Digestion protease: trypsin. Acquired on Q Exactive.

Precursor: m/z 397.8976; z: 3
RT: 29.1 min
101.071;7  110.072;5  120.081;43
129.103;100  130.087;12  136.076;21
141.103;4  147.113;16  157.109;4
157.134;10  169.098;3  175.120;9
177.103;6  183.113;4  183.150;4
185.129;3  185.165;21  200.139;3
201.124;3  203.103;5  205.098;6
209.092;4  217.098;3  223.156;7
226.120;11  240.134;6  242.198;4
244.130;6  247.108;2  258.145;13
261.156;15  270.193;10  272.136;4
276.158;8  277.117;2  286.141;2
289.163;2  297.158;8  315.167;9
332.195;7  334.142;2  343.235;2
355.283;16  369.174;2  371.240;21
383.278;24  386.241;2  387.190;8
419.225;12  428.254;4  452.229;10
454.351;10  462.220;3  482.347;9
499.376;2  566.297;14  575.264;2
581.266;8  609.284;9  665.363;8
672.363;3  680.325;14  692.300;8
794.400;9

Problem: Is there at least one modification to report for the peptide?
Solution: No modifications to list.

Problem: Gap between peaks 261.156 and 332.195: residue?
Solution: The distance between the peaks is 71.039, which fits the residue mass of alanine (A), 71.037.

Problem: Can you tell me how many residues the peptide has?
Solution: Number of residues: 11.

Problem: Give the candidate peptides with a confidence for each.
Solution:
1) VIGKEVFSANK (confidence 0.99)

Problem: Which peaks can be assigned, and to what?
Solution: immonium F 120.081 | y1-H2O 129.103 | y1-NH3 130.087 | y1 147.113 | a2 185.165 | y2-NH3 244.130 | y2 261.156 | y3-NH3 315.167 | y3 332.195 | y4 419.225 | IGKE internal 428.254 | y5 566.297 | y6 665.363 | y7 794.400

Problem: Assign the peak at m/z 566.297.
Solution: m/z 566.297 corresponds to y5, i.e. the last 5 residues (FSANK), charge 1+.